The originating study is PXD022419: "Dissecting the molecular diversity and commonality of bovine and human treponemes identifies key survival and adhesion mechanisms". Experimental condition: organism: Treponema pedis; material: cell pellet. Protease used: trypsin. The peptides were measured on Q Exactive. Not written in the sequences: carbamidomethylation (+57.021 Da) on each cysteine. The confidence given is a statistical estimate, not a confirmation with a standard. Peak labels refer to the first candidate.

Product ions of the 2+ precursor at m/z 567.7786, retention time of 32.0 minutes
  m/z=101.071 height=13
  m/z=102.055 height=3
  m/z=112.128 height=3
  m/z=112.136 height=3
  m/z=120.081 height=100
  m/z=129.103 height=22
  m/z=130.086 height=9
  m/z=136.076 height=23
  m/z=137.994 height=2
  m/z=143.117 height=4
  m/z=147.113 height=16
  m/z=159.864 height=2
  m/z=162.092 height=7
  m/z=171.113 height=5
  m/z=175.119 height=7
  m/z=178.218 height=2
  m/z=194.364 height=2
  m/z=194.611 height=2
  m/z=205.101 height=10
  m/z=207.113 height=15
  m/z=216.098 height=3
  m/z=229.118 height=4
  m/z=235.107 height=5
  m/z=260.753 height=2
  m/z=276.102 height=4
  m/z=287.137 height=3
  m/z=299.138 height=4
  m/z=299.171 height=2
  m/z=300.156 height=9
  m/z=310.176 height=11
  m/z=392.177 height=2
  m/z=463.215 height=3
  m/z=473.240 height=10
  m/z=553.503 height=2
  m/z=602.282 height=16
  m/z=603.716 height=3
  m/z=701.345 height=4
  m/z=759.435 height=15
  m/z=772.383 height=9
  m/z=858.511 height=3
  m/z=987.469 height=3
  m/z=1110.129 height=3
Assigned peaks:
120.081 Imm-F
136.076 Imm-Y
129.103 y1-H2O+
147.113 y1+
602.282 y4+
207.113 a2+
101.071 Imm-Q
310.176 y2+
473.240 y3+
130.086 y1-NH3+
300.156 AVE internal
772.383 y6+
171.113 AV internal
235.107 b2+
143.117 AV-CO internal
229.118 VE internal
701.345 y5+
102.055 Imm-E
216.098 SQ internal
987.469 y8+
287.137 SQA internal
463.215 AVEY internal
299.171 QAV internal
Match: FSQAVEYYK (prob. 0.99)
Modifications: none
Molecular formula: C54H75N11O16
Monoisotopic mass: 1133.5393 Da
Precursor error: +2.9 ppm
Intensity explained: 79%
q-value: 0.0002
Protein: TPR protein (TPE_1490, S5ZUV2)
Position in protein: 448-456
Residues the ladder does not order: none